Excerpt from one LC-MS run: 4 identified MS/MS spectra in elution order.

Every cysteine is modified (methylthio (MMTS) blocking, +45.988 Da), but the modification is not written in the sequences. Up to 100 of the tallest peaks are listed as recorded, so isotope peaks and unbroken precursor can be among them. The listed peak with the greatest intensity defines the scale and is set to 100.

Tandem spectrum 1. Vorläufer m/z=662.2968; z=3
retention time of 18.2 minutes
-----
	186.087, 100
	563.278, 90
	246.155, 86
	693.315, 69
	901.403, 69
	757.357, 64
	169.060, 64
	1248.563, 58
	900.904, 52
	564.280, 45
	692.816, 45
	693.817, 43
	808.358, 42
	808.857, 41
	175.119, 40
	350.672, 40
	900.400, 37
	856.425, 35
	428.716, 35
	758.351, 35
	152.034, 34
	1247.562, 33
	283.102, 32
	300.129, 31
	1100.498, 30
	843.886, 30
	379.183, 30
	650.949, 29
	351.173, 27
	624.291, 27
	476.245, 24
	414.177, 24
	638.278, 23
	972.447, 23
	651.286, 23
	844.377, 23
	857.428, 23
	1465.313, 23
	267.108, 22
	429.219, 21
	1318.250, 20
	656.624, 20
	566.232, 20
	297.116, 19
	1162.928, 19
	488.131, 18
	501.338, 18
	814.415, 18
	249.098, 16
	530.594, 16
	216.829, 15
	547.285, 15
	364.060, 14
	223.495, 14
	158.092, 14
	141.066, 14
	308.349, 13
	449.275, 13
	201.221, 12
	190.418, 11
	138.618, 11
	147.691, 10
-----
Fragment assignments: 175.119 y1, 246.155 y2, 476.245 y4, 563.278 y5, 350.672 y6^2, 757.357 y7, 379.183 y7^2, 856.425 y8, 428.716 y8^2, 1100.498 y10, 1247.562 y11, 624.291 y11^2, 692.816 y12^2, 900.400 y16^2, 186.087 b2, 300.129 b3, 169.060 b2-NH3, 283.102 b3-NH3, 158.092 a2, 656.624 parent-NH3^3, 249.098 internal-EH-H2O, 267.108 internal-EH, 414.177 internal-EHF, 351.173 y6^2+i, 429.219 y8^2+i, 564.280 y5+i, 693.315 y12^2+i, 693.817 y12^2+2i, 857.428 y8+i, 900.904 y16^2+i, 901.403 y16^2+2i
Peptide call: GQNATEHFEDVGHSTEAR
Posterior probability: 99%
Next best: none close
Formula: C81H121N27O32; Precursor error: +0.7 ppm; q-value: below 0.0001; Protein's organism: Diaphorina citri; Precursor neutral mass: 1983.869 Da

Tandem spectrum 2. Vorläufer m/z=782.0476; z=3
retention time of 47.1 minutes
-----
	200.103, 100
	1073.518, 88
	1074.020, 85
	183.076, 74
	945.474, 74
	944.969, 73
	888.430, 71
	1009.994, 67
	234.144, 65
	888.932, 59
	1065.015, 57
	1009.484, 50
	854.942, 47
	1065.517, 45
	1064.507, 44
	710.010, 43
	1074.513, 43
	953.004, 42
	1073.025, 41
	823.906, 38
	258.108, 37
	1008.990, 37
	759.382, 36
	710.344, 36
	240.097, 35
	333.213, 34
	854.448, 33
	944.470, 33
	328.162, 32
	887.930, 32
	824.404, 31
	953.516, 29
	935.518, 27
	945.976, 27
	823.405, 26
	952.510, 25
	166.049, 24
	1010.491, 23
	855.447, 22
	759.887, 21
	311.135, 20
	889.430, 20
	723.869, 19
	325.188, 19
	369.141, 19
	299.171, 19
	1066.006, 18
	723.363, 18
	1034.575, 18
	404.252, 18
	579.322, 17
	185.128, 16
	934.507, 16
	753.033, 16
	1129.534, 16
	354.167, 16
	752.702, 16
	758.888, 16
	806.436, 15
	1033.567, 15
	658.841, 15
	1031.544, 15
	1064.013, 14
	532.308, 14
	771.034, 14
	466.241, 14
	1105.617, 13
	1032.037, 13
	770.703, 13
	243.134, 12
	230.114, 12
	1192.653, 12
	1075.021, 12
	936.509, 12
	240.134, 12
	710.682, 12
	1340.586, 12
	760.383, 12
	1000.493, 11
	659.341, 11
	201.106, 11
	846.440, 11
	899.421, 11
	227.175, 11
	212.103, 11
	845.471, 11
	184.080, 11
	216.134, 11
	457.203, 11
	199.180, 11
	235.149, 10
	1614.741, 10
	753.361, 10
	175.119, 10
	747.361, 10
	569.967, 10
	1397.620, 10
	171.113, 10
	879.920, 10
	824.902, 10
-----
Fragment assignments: 234.144 y2, 333.213 y3, 404.252 y4, 532.308 y5, 845.471 y8, 1031.544 y10, 658.841 y12^2, 723.363 y13^2, 758.888 y14^2, 823.405 y15^2, 887.930 y16^2, 944.470 y17^2, 1008.990 y18^2, 1073.025 y19^2, 200.103 b2, 328.162 b3, 457.203 b4, 899.421 b8, 216.134 y2-H2O, 1000.493 y18-NH3^2, 1064.013 y19-H2O^2, 1064.507 y19-NH3^2, 183.076 b2-NH3, 311.135 b3-NH3, 299.171 internal-QAV, 184.080 b2-NH3+i, 201.106 b2+i, 235.149 y2+i, 659.341 y12^2+i, 723.869 y13^2+i, 823.906 y15^2+i, 824.404 y15^2+2i, 824.902 y15^2+3i, 944.969 y17^2+i, 945.474 y17^2+2i, 945.976 y17^2+3i, 1009.484 y18^2+i, 1009.994 y18^2+2i, 1010.491 y18^2+3i, 1065.015 y19-NH3^2+i, 1065.517 y19-NH3^2+2i, 1073.518 y19^2+i, 1074.020 y19^2+2i, 1074.513 y19^2+3i
Peptide call: AQQELEEAEERADLAEQAVSK
Posterior probability: 99%
Next best: none close
Formula: C96H158N28O40; Precursor error: +0.8 ppm; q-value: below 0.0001; Protein's organism: Diaphorina citri; Precursor neutral mass: 2343.121 Da

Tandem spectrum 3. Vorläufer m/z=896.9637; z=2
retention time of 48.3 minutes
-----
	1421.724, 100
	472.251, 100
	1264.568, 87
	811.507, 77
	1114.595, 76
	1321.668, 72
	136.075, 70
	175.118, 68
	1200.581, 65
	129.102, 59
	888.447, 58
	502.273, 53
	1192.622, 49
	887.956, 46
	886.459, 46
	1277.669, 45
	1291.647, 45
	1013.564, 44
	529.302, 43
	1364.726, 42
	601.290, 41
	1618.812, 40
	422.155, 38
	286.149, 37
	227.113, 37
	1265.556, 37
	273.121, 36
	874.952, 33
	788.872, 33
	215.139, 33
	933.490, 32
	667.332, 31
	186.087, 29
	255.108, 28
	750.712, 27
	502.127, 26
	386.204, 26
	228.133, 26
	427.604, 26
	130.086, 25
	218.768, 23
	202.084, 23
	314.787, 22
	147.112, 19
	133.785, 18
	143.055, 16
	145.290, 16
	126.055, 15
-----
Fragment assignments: 175.118 y1, 502.273 y4, 1192.622 y10, 1321.668 y11, 472.251 b4, 601.290 b5, 886.459 b8, 1291.647 b11, 1618.812 b14, 286.149 y2-NH3, 227.113 b2-NH3, 887.956 parent-H2O^2, 888.447 parent-NH3^2, 136.075 Y immonium
Peptide call: SRLDETLALYEQAQR
Posterior probability: 90%
Next best: none close
Formula: C76H125N23O27; Precursor error: +0.7 ppm; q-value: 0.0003; Protein's organism: Diaphorina citri; Precursor neutral mass: 1791.913 Da

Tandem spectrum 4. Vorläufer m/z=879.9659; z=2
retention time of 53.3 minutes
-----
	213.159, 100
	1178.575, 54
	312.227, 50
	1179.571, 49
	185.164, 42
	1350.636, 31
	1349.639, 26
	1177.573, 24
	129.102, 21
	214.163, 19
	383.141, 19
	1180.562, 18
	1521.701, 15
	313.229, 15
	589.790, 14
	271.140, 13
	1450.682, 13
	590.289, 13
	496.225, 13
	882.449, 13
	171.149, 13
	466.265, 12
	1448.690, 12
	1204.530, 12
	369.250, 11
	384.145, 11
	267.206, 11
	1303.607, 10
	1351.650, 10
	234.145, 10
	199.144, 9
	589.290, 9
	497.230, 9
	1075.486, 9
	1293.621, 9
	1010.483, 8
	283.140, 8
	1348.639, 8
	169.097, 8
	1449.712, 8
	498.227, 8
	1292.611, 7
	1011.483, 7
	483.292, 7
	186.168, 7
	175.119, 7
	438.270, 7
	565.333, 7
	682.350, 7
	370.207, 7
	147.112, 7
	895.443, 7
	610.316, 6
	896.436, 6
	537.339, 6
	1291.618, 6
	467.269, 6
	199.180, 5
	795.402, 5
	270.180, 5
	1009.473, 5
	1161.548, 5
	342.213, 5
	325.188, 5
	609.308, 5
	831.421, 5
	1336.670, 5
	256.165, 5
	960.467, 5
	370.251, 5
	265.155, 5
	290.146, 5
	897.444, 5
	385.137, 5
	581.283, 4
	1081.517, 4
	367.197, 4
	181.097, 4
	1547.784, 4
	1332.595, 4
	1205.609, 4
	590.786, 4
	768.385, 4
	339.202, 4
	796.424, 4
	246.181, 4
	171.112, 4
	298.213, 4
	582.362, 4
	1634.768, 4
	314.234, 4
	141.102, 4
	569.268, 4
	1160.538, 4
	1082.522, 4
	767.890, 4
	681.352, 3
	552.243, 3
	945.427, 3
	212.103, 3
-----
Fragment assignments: 147.112 y1, 234.145 y2, 383.141 y3, 496.225 y4, 609.308 y5, 895.443 y8, 1009.473 y9, 1177.573 y11, 589.290 y11^2, 1291.618 y12, 1348.639 y13, 213.159 b2, 312.227 b3, 582.362 b6, 129.102 y1-H2O, 1160.538 y11-NH3, 565.333 b6-NH3, 185.164 a2, 256.165 internal-VVG, 271.140 internal-VGN, 283.140 internal-NPA, 298.213 internal-ALI, 369.250 internal-LVVG, 370.207 internal-VVGN, 569.268 internal-PANTNA, 186.168 a2+i, 214.163 b2+i, 313.229 b3+i, 314.234 b3+2i, 370.251 internal-LVVG+i, 497.230 y4+i, 1161.548 y11-NH3+i, 1292.611 y12+i, 1293.621 y12+2i
Peptide call: VLVVGNPANTNALICSK
Posterior probability: 99%
Next best: none close
Formula: C75H131N21O23S2; Precursor error: +0.2 ppm; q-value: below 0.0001; Protein's organism: Diaphorina citri; Precursor neutral mass: 1757.917 Da

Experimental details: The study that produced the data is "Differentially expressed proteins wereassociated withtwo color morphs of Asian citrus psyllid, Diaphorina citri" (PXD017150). Derived from Diaphorina citri. The study compares protein profiles of blue and non-blue (gray and yellow) color morphs of the Asian citrus psyllid, which differ in flight capacity and in how efficiently they transmit the Huanglongbing-associated bacterium. It also asks how infection with that bacterium changes the abundance of immunity-related proteins in each morph. Whole psyllids cryoground, TCA/acetone precipitation, urea/TEAB resuspension, DTT reduction, MMTS alkylation, trypsin digestion, MCX SPE cleanup; LC-MS/MS on a Q Exactive. Protein digestion was performed with trypsin. Mass spectrometer used: Q Exactive.